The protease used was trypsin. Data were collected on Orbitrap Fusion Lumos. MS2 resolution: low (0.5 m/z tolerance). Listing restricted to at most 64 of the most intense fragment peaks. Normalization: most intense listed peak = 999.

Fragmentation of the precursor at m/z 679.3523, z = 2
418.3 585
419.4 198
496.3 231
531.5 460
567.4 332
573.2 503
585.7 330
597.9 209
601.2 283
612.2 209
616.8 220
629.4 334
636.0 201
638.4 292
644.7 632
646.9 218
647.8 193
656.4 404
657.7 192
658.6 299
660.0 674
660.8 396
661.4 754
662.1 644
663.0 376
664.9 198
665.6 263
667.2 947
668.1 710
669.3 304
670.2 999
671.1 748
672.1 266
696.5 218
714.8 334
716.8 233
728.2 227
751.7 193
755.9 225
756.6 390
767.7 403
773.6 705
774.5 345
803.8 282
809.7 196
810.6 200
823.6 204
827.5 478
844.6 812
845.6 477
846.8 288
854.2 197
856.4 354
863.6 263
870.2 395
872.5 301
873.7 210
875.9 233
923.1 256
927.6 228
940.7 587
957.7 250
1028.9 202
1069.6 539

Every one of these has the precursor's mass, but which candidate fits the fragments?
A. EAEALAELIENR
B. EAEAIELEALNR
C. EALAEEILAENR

(A)

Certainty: 0.99
Peaks accounted for: 418.3 y3, 419.4 y3 M+1, 496.3 b5-H2O, 531.5 y4, 670.2 parent-H2O++, 773.6 y6, 774.5 y6 M+1, 827.5 b8, 844.6 y7, 845.6 y7 M+1, 940.7 b9, 957.7 y8, 1069.6 b10